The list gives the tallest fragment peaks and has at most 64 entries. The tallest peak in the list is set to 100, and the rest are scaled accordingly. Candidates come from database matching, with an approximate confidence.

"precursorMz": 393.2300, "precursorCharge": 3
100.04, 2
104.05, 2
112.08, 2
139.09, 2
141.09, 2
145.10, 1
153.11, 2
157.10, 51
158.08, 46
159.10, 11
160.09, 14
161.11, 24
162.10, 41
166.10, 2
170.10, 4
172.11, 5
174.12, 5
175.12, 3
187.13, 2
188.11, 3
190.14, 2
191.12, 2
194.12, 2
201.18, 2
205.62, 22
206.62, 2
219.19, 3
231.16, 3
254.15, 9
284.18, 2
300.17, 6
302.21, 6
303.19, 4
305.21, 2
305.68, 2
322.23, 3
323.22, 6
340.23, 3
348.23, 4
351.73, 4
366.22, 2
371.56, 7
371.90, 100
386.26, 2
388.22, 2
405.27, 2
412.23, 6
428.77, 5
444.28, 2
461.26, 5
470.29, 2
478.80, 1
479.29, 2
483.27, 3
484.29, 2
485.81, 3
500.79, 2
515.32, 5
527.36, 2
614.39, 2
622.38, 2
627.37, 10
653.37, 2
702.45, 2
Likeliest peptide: [+304.2054]-RAVAPGM[+15.9949]R - fairly high, 90%
Modifications: an iTRAQ 8-plex tag on the N-terminus and oxidation on M7
Elemental formula: C42[13C]7H88N17[15N]O13S
Theoretical neutral mass: 1176.6704 Da
Explained intensity: 28%
Protein: Uncharacterized protein (PHATR_43966, B5Y4X6)
Protein's organism: Phaeodactylum tricornutum
Neutral mass: 1176.668 Da
Stretches of unproven order: A2-A4, P5-G6
Fragment annotation: y1 (175.12), b1(2+) (231.16), b4 (702.45), b4(2+) (351.73), b6(2+) (428.77), y4-CH4SO (412.23), y5-CH4SO (483.27), y7-CH4SO (653.37), b2-NH3 (515.32), b3-NH3 (614.39), precursor-CH4SO(3+) (371.90), imm M (104.05)

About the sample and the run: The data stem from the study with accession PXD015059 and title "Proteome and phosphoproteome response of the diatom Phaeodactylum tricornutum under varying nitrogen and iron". The sample is from Phaeodactylum tricornutum. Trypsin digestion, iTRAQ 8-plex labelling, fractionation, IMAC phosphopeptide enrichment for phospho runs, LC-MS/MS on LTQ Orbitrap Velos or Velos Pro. Recorded for this sample: material: cells. Digestion of the proteins employed trypsin. What were the spectra measured on? LTQ Orbitrap Velos.